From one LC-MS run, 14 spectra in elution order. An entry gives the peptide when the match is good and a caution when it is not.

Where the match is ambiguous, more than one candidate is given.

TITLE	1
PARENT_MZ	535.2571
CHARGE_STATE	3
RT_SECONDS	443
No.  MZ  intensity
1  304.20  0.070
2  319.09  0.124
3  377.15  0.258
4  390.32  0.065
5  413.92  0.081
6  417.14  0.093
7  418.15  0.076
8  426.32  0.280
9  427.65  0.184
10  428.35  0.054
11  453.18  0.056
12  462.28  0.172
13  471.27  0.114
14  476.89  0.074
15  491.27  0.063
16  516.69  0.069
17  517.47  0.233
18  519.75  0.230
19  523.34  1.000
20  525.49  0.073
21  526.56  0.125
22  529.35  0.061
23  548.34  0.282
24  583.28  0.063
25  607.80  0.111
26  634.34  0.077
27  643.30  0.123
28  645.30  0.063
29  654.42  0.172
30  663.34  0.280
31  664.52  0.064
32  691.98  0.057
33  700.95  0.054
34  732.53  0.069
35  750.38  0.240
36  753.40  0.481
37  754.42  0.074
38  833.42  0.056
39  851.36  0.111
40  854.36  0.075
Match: TGHSTVAVTSDGTAN[Deamidated]GK 0.98
Formula: C64H106N20O28; Backbone bonds with an ion: 10 of 16; Measured neutral mass: 1602.749 Da
Assigned peaks: 319.09 [y3], 390.32 [y4], 491.27 [y5], 548.34 [y6], 663.34 [y7], 750.38 [y8], 851.36 [y9], 426.32 [y9 2+], 583.28 [b6], 654.42 [b7], 753.40 [b8], 377.15 [b8 2+], 854.36 [b9], 427.65 [b9 2+], 471.27 [b10 2+], 607.80 [b13 2+], 643.30 [b14 2+], 700.95 [b15 2+], 645.30 [y7-H2O], 833.42 [y9-H2O], 462.28 [b10-H2O 2+], 519.75 [b11-H2O 2+], 634.34 [b14-H2O 2+], 691.98 [b15-H2O 2+], 664.52 [y7 isotope], 754.42 [b8 isotope]

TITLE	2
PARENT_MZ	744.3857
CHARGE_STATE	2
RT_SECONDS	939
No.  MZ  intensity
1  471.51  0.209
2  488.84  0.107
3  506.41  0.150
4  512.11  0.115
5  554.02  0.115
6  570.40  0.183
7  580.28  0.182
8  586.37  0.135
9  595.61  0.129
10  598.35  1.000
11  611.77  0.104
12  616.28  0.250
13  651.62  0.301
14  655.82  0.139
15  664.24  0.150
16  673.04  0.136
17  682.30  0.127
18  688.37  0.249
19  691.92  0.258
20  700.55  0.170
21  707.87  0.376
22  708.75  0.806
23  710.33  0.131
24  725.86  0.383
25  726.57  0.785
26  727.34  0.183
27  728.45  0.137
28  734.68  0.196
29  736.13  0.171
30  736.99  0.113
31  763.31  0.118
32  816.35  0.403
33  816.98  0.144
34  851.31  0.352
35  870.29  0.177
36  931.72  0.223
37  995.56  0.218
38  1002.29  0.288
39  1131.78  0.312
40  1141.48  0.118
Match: NAGLEADKAAAEQAK selected as M+1 0.99
Formula: C61H103N19O24; Backbone bonds with an ion: 7 of 14; Measured neutral mass: 1486.757 Da (M+1 peak)
Assigned peaks: 688.37 [y7], 816.35 [y8], 1002.29 [y10], 1131.78 [y11], 651.62 [y13 2+], 870.29 [b9], 1141.48 [b12], 734.68 [precursor-H2O 2+]

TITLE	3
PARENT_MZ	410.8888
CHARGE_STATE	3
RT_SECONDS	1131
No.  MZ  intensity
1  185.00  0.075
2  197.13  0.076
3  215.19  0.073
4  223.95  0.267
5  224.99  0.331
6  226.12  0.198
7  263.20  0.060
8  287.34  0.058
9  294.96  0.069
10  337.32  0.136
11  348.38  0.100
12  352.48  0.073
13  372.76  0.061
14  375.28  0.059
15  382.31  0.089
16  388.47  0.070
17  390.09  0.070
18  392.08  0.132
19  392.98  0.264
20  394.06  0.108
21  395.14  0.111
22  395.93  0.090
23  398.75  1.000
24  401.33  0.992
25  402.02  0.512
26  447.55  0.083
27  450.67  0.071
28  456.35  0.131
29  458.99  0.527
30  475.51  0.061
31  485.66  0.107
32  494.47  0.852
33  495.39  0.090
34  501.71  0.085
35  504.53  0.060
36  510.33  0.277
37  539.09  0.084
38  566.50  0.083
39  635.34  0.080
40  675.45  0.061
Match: ELADGAREAGLK selected as M+1 0.99
Formula: C51H88N16O19; Backbone bonds with an ion: 5 of 11; Measured neutral mass: 1229.645 Da (M+1 peak)
Assigned peaks: 337.32 [y6 2+], 372.76 [y7 2+], 401.33 [y8 2+], 458.99 [y9 2+], 494.47 [y10 2+], 348.38 [b7-H2O 2+]

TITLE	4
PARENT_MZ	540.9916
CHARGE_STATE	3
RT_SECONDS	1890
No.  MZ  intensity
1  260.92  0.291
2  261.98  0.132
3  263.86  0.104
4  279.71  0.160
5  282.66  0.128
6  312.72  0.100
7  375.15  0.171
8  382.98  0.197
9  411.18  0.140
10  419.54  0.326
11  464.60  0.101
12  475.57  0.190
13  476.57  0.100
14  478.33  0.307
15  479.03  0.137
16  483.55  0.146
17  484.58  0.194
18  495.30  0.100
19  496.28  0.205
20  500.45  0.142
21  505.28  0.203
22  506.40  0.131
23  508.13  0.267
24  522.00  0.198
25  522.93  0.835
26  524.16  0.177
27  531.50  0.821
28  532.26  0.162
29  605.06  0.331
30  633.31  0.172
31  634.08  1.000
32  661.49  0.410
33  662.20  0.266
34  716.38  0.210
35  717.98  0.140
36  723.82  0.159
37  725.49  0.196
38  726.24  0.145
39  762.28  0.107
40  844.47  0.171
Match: VAQILEEKGIKVHR selected as M+1 0.98
Formula: C72H126N22O20; Backbone bonds with an ion: 6 of 13; Measured neutral mass: 1619.953 Da (M+1 peak)
Assigned peaks: 411.18 [y3], 419.54 [y7 2+], 605.06 [y10 2+], 661.49 [y11 2+], 725.49 [y12 2+], 723.82 [b13 2+]

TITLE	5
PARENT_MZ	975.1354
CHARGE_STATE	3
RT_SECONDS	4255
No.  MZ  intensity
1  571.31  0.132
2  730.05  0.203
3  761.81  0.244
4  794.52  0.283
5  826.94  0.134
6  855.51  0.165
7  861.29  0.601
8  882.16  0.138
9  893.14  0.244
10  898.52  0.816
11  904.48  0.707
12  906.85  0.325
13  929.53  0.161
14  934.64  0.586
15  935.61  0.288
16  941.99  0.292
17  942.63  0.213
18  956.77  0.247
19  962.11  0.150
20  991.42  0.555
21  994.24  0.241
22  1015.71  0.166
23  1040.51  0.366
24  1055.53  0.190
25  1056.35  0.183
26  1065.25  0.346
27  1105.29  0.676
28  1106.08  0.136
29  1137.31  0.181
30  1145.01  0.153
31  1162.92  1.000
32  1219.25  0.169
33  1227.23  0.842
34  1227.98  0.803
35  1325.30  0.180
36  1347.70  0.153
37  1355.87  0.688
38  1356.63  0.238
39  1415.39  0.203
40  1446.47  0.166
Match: VLEKEDEVLSEEEQERADEVQYGAK selected as M+1 0.80; else VLEKEDEVLSEEEQ[Deamidated]ERADEVQYGAK 0.05
Either deamidation, or the instrument picked a heavier isotope.
Measured neutral mass: 2922.384 Da (M+1 peak)
Assigned peaks for the first candidate: 794.52 [y7], 761.81 [y13 2+], 934.64 [y16 2+], 991.42 [y17 2+], 1040.51 [y18 2+], 1105.29 [y19 2+], 1162.92 [y20 2+], 1227.23 [y21 2+], 861.29 [y22 3+], 1355.87 [y23 2+], 904.48 [y23 3+], 941.99 [y24 3+], 942.63 [b8], 1055.53 [b9], 1065.25 [b18 2+], 882.16 [y15-H2O 2+]

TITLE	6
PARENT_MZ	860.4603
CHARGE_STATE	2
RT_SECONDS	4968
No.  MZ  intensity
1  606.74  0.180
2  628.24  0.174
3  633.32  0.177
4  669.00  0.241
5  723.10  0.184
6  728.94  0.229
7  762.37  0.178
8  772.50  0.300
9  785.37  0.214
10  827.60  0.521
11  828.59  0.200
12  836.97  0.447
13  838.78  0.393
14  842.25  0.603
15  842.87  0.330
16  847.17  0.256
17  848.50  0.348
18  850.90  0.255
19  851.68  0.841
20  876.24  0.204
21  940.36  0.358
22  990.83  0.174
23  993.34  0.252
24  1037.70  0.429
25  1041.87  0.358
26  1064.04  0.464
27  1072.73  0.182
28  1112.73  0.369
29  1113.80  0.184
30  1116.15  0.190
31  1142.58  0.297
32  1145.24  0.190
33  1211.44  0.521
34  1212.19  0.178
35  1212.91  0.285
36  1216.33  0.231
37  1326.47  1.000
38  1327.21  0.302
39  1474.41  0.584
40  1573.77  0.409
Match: AAEDLVNRATAVDFVK selected as M+1 0.25
Measured neutral mass: 1718.906 Da (M+1 peak)
Assigned peaks: 940.36 [b9], 1112.73 [b11], 1211.44 [b12], 1326.47 [b13], 762.37 [y7-NH3], 850.90 [precursor-H2O 2+], 1113.80 [b11 isotope]

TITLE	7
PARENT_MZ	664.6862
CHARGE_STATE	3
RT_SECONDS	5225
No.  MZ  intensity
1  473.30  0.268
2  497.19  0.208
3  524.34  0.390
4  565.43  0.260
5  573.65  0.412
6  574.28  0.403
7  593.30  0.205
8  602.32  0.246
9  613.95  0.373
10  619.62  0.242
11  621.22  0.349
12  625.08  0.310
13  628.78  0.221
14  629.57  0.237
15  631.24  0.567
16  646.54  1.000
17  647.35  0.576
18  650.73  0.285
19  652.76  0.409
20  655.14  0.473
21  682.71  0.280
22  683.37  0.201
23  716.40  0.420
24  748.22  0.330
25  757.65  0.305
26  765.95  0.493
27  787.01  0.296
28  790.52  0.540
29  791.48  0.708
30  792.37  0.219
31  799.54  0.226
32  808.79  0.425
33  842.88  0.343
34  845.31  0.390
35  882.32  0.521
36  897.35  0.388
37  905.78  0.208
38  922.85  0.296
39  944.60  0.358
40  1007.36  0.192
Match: EKRFDELEVGDIVGGTVK selected as M+1 0.85
Formula: C87H143N23O30; Backbone bonds with an ion: 4 of 17; Measured neutral mass: 1991.037 Da (M+1 peak)
Assigned peaks: 845.31 [y9], 944.60 [y10], 524.34 [b8 2+], 573.65 [b9 2+], 602.32 [b10 2+], 765.95 [b13 2+], 650.73 [b11-H2O 2+]

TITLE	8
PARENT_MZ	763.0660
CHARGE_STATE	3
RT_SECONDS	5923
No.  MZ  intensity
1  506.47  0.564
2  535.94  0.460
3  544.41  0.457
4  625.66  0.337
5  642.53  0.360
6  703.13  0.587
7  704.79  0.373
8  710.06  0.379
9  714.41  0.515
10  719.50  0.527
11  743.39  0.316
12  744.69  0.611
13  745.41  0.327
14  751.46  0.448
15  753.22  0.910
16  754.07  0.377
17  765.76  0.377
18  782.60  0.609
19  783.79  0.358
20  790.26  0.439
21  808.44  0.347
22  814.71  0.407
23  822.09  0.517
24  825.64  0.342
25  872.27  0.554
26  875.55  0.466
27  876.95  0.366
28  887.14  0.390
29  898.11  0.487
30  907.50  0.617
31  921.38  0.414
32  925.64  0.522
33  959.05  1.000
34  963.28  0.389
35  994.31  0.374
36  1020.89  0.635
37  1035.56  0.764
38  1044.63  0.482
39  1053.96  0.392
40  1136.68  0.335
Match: not identified
Measured neutral mass: 2286.176 Da

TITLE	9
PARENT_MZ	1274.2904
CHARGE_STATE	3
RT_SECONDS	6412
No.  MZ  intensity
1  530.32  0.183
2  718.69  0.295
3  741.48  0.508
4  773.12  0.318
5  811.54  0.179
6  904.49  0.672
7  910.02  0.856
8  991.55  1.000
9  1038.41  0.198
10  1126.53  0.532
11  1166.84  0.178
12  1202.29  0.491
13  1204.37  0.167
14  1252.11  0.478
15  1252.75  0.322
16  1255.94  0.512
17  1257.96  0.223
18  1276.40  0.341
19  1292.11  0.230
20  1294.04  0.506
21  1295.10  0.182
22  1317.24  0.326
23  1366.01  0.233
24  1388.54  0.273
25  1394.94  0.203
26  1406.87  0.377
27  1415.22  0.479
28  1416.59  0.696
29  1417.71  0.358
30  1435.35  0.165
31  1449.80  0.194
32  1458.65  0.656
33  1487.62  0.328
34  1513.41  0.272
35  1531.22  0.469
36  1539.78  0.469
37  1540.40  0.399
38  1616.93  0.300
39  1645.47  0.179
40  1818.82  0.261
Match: VLDDLGYKNVTVVAEQEQPDGNFPTVSYPNPEER selected as M+1 0.90
Formula: C168H255N43O59; Backbone bonds with an ion: 11 of 33; Measured neutral mass: 3819.849 Da (M+1 peak)
Assigned peaks: 530.32 [y4], 741.48 [y6], 991.55 [y8], 718.69 [y12 2+], 1818.82 [y16], 910.02 [y16 2+], 1038.41 [y18 2+], 1166.84 [y20 2+], 1202.29 [y21 2+], 1252.11 [y22 2+], 1416.59 [b13], 1487.62 [b14], 1616.93 [b15], 1366.01 [b25 2+], 1415.22 [b26 2+], 1540.40 [b28 2+], 904.49 [y7 or b8], 1449.80 [b27-H2O 2+ or y26-H2O 2+], 1458.65 [y26 2+ or b27 2+], 1417.71 [b13 isotope]

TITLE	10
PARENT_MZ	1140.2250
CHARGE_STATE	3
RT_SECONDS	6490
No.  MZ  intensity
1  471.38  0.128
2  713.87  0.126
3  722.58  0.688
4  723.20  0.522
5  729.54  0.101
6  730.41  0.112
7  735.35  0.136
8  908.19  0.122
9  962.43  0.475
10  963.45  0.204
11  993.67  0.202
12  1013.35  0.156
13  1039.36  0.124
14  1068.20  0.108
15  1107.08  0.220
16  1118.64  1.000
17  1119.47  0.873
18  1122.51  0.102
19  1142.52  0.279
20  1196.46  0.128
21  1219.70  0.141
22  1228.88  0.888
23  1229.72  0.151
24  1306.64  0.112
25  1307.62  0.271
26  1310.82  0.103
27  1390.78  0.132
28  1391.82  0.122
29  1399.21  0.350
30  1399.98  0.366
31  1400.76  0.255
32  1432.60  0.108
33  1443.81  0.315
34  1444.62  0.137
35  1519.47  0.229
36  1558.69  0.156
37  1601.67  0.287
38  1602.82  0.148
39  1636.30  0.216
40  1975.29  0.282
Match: SQFEKGEGVPM[Oxidation]LIAVEQDPSGNTHDIGLAYAK selected as M+1 0.75; else SQFEKGEGVPM[Oxidation]LIAVEQ[Deamidated]DPSGNTHDIGLAYAK 0.05
Measured neutral mass: 3417.653 Da (M+1 peak)
Assigned peaks for the first candidate: 735.35 [y7], 1443.81 [y14], 722.58 [y14 2+], 1558.69 [y15], 908.19 [y17 2+], 993.67 [y19 2+], 1228.88 [y23 2+], 1306.64 [y25 2+], 1399.98 [y27 2+], 1601.67 [y30 2+], 962.43 [b9], 1432.60 [b13], 1636.30 [b31 2+], 1219.70 [y23-H2O 2+], 1013.35 [b29 3+ or y29-H2O 3+], 1519.47 [b29 2+ or y29-H2O 2+], 963.45 [b9 isotope], 1444.62 [y14 isotope]

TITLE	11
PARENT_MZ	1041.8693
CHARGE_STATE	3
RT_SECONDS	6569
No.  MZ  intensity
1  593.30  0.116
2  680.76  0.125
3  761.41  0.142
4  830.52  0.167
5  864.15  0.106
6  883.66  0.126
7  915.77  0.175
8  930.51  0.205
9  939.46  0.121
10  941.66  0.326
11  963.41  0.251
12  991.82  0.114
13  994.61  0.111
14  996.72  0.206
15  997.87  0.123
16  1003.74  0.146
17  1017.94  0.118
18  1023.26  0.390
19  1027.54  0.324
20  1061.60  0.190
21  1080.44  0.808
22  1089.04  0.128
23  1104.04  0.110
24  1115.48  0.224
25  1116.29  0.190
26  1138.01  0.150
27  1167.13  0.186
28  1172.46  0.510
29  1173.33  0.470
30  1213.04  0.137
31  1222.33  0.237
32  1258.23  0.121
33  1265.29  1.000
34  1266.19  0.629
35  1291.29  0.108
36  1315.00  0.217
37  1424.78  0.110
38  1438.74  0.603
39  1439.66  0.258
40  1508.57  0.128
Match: IGEGHVSVIAGPC[Propionamide]SVESEEQIVEIARDVK selected as M+2 0.85
Formula: C133H221N37O47S; Backbone bonds with an ion: 8 of 28; Measured neutral mass: 3122.586 Da (M+2 peak)
Assigned peaks: 830.52 [y7], 1080.44 [y19 2+], 1115.48 [y20 2+], 1172.46 [y21 2+], 1265.29 [y23 2+], 1315.00 [y24 2+], 941.66 [y26 3+], 593.30 [b6], 963.41 [b10], 1438.74 [b27 2+], 761.41 [b8-H2O]

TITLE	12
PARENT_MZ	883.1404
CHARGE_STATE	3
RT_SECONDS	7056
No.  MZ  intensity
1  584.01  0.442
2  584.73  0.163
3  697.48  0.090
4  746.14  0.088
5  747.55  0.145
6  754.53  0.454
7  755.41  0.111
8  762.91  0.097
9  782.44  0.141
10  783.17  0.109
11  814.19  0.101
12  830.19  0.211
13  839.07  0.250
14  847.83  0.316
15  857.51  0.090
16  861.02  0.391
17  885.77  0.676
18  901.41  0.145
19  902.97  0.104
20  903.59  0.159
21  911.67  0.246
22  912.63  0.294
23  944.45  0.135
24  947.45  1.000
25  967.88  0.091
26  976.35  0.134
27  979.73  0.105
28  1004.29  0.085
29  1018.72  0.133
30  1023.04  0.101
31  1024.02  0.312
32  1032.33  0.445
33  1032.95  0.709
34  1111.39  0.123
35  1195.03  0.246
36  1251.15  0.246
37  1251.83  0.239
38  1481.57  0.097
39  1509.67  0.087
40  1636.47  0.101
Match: GGVPKDELNNENLEALEAGLPNLLK 0.90
Formula: C115H191N31O40; Backbone bonds with an ion: 8 of 24; Measured neutral mass: 2646.399 Da
Assigned peaks: 584.01 [y5], 697.48 [y6], 754.53 [y7], 1509.67 [b14], 847.83 [b16 2+], 911.67 [b17 2+], 947.45 [b18 2+], 976.35 [b19 2+], 1032.95 [b20 2+], 1195.03 [b23 2+], 1251.15 [b24 2+], 746.14 [b14-H2O 2+], 902.97 [b17-H2O 2+]

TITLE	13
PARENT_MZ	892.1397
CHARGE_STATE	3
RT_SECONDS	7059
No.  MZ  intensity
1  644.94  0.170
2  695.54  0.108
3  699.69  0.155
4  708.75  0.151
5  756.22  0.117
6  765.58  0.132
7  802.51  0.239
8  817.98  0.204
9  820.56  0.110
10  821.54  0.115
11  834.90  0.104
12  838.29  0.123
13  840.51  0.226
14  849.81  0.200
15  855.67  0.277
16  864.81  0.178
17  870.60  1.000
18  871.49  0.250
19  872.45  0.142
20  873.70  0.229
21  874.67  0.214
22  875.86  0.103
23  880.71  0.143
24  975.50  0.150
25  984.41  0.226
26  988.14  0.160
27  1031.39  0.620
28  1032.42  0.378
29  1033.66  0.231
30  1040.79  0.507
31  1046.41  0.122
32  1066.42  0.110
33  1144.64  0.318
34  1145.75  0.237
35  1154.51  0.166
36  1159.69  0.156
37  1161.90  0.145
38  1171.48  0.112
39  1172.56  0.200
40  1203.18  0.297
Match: M[Oxidation]GTKVTIVEALEQILPNEDKDVSK selected as M+1 0.80; else M[Oxidation]GTKVTIVEALEQILPN[Deamidated]EDKDVSK 0.10
Either deamidation, or the instrument picked a heavier isotope.
Measured neutral mass: 2673.397 Da (M+1 peak)
Assigned peaks for the first candidate: 820.56 [y7], 1031.39 [y9], 1144.64 [y10], 975.50 [b9], 1046.41 [b10], 1159.69 [b11], 644.94 [b12 2+], 765.58 [b14 2+], 870.60 [b16 2+], 1171.48 [b21 2+], 1040.79 [b19-H2O 2+], 1032.42 [y9 isotope], 1145.75 [y10 isotope]

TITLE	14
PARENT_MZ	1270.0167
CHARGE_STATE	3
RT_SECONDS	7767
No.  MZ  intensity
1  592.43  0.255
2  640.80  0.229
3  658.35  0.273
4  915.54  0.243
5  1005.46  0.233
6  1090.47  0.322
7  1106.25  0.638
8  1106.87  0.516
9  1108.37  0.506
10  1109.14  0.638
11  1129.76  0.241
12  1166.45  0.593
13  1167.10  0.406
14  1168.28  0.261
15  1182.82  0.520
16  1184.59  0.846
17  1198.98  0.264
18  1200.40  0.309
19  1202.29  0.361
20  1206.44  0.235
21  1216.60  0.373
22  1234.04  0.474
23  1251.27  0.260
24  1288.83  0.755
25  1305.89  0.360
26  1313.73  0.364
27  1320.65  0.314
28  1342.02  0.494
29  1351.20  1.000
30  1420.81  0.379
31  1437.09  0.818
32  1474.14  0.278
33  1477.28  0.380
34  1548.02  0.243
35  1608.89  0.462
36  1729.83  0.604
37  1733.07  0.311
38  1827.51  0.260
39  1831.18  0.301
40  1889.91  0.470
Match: GVLDGGAQRVPVPTGSLTQLVAVVEGTVTADQVNEAMK selected as M+1 0.90
Formula: C163H276N46O56S; Backbone bonds with an ion: 9 of 37; Measured neutral mass: 3807.028 Da (M+1 peak)
Assigned peaks: 592.43 [y5], 1005.46 [y9], 1106.25 [y10], 1202.29 [y23 2+], 1477.28 [y29 2+], 1251.27 [b26 2+], 1351.20 [b28 2+], 1437.09 [b30 2+], 1729.83 [b35 2+], 1831.18 [b37 2+]

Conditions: In terms of species, the sample is from Eubacterium maltosivorans. The sample: material: cells; time: late exponential phase. Enzyme used for proteolysis: trypsin. MS2 spectra: CID, acquired on LTQ Orbitrap. Fragment m/z values are accurate only to about 0.5.